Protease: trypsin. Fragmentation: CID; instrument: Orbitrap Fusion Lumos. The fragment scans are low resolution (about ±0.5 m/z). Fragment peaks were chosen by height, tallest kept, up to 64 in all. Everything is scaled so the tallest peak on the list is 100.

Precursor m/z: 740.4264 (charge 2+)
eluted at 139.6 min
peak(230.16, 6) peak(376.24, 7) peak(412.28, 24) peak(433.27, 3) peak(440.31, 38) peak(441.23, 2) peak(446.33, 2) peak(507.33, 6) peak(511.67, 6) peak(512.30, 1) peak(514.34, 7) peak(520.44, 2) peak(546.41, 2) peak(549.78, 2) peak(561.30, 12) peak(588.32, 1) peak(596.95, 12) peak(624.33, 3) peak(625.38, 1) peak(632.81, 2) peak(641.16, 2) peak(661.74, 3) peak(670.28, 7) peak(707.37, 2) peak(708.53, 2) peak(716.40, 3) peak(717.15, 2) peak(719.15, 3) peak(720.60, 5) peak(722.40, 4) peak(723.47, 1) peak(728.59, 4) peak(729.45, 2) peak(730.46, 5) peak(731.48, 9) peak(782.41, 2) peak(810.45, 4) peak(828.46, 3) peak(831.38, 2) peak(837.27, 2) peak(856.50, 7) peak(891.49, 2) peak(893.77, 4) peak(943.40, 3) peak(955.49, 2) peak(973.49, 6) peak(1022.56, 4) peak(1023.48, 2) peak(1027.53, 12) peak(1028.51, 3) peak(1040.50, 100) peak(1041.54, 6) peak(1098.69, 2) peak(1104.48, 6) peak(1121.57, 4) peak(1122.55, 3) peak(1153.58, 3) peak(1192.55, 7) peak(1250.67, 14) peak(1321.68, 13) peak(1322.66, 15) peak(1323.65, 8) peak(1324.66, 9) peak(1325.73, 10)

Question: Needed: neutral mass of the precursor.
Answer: Taking the proton mass 1.00728 off the m/z and then multiplying by 2 gives 1478.838 Da.

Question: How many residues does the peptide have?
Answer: Length: 8 residues.

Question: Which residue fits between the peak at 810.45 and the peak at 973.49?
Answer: Peak-to-peak difference 163.04; matches tyrosine (Y), residue mass 163.06.

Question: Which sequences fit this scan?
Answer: [TMT6plex]-PIPSWYMK[TMT6plex]
Probability: 0.99

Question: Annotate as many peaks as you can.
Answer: y6 = 1040.50, b2 = 440.31, a2 = 412.28, parent-H2O^2+ = 731.48, y3 = 670.28, y4 = 856.50, y1 = 376.24, b7 = 1104.48, b6 = 973.49, y2 = 507.33, y6 M+1 = 1041.54, b5 = 810.45, y6-H2O = 1022.56, y7 = 1153.58, y5 = 943.40, b4 = 624.33, a5 = 782.41, b6-H2O = 955.49, b2 M+1 = 441.23, b4 M+1 = 625.38

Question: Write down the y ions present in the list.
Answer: y1, y2, y3, y4, y5, y6 and y7.

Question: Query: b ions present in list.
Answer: b2, b4, b5, b6 and b7.

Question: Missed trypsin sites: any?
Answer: No missed cleavages.

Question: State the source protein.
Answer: Msx2-interacting protein (SPEN, Q96T58), residues 1489 to 1496.